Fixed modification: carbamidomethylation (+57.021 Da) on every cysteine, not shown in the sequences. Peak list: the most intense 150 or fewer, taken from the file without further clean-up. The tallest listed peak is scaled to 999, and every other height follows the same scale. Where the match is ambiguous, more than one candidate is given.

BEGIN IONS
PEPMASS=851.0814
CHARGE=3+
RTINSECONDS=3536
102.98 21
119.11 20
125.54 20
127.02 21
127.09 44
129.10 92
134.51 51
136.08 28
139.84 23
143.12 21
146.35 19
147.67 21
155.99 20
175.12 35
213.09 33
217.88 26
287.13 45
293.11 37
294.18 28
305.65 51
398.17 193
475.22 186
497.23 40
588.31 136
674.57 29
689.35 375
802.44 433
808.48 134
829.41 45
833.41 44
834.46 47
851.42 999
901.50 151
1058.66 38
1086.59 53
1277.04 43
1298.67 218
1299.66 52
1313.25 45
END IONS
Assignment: SSSSLEK(+42.01)SYELPDGQVITIGNER
Certainty: fairly confident
Runners-up: -
PTMs: acetylation on K7
Monoisotopic mass: 2550.2449 Da
Precursor mass error: -8.8 ppm
Matched intensity: 51%
Bonds covered: 8 of 22
Precursor neutral mass: 2550.222 Da
Cleavage: one end was not made by the enzyme
Order not shown by the fragments: S1-L11, P12-D13, G14-Q15, G20-E22
Peaks accounted for: 136.08: imm Y, 143.12: imm K(ac), 175.12: y1, 213.09: internal PD, 287.13: y2-NH3, 293.11: internal YE, 398.17: internal PDGQ, 475.22: y4, 497.23: b9-H2O++, 588.31: y5, 689.35: y6, 802.44: y7, 901.50: y8, 1086.59: y10, 1298.67: y12

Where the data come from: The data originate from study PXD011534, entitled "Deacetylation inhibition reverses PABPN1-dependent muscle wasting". Organism: Mus musculus. Muscle protein reduced (DTT), alkylated (IAA), trypsin-digested; acetyl-lysine peptides enriched with PTMScan immunoaffinity beads, C18 cleanup; one-hour gradient on Q Exactive HF, technical duplicates. Sample details: genotype: PABPN1 knockdown (shRNA); extract: acetyl-lysine peptide enrichment. Peptides were generated by digestion with trypsin.